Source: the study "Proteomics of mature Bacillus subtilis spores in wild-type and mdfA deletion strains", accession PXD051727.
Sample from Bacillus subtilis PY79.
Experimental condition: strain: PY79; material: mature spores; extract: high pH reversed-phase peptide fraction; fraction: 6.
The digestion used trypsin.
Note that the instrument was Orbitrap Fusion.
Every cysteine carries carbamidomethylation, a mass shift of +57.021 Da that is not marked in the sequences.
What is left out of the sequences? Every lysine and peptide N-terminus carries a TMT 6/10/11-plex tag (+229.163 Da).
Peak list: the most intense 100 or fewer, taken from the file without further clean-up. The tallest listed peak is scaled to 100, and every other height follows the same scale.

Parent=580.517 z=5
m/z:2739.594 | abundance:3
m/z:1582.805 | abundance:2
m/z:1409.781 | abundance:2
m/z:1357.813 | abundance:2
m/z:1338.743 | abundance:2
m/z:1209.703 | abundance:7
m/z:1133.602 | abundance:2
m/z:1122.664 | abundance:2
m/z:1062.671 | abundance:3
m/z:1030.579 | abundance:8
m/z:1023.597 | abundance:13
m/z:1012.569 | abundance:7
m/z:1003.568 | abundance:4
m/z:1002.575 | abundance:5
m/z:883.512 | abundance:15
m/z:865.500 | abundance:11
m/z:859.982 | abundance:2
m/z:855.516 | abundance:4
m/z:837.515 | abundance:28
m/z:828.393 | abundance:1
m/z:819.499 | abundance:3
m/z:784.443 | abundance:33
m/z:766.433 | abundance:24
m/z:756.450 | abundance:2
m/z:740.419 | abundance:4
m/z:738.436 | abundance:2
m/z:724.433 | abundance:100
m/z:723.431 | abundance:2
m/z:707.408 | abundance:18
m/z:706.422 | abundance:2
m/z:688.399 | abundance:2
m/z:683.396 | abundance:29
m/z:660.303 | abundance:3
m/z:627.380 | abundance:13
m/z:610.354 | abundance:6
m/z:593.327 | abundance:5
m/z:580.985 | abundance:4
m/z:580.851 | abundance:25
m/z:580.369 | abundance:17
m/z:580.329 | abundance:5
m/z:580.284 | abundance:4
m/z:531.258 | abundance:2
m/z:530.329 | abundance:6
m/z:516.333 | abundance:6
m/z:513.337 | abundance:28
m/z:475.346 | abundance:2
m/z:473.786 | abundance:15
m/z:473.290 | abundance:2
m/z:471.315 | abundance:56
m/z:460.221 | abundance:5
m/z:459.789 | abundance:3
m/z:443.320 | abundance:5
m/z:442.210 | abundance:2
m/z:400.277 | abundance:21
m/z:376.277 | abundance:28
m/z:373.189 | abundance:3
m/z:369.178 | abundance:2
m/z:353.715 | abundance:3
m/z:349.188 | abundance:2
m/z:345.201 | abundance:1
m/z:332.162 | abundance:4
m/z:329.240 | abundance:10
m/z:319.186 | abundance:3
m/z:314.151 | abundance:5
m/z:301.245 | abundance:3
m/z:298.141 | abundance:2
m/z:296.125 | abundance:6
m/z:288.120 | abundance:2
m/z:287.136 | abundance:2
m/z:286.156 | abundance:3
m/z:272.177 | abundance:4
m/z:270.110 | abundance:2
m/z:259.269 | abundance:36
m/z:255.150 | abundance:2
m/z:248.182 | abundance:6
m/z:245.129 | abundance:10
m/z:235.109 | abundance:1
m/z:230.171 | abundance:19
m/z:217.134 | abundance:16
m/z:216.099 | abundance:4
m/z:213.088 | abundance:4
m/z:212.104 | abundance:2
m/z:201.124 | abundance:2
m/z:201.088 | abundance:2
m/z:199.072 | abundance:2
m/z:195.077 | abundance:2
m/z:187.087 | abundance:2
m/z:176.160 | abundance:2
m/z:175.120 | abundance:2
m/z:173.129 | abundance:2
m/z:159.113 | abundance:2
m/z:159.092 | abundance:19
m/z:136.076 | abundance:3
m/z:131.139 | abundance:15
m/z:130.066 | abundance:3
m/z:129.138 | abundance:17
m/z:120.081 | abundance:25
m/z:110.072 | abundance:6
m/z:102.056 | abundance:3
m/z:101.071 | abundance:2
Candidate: VAAPDTVFPFSQAESVWLPNHK
Chance of being right: 0.99
Lower-ranked matches: none
PTMs: only the fixed ones
Monoisotopic mass: 2897.5482 Da
Explained intensity: 75%
Cleavages seen: 17 of 21
Protein match: Pyruvate dehydrogenase E1 component subunit beta (pdhB, P21882)
Taxon: Bacillus subtilis
Stretches of unproven order: P4-D5, P9-Q12
Marked peaks:
imm Q 101.071
imm E 102.056
imm H 110.072
imm F 120.081
tag reporter 129.138
tag reporter 131.139
imm W 159.092
int(TV-CO) 173.129
int(AE) 201.088
int(TV) 201.124
int(PN) 212.104
int(PD) 213.088
int(SQ) 216.099
int(FP-CO) 217.134
intact tag 230.171
int(FS) 235.109
int(FP) 245.129
int(AES-H2O) 270.110
int(VW) 286.156
int(SQA) 287.136
int(AES) 288.120
a(1) 301.245
int(PFS-H2O) 314.151
b(1) 329.240
int(PFS) 332.162
int(SVW) 373.189
y(1) 376.277
b(2) 400.277
a(3) 443.320
int(PFSQ) 460.221
b(3) 471.315
y(2) 513.337
int(PFSQA) 531.258
y(3)-NH3 610.354
y(3) 627.380
int(PFSQAE) 660.303
b(5) 683.396
y(4)-H2O 706.422
y(4)-NH3 707.408
y(4) 724.433
a(6) 756.450
b(6)-H2O 766.433
b(6) 784.443
y(5) 837.515
a(7) 855.516
b(7)-H2O 865.500
b(7) 883.512
b(8)-H2O 1012.569
y(6) 1023.597
b(8) 1030.579
y(7) 1122.664
y(8) 1209.703
y(9) 1338.743
y(10) 1409.781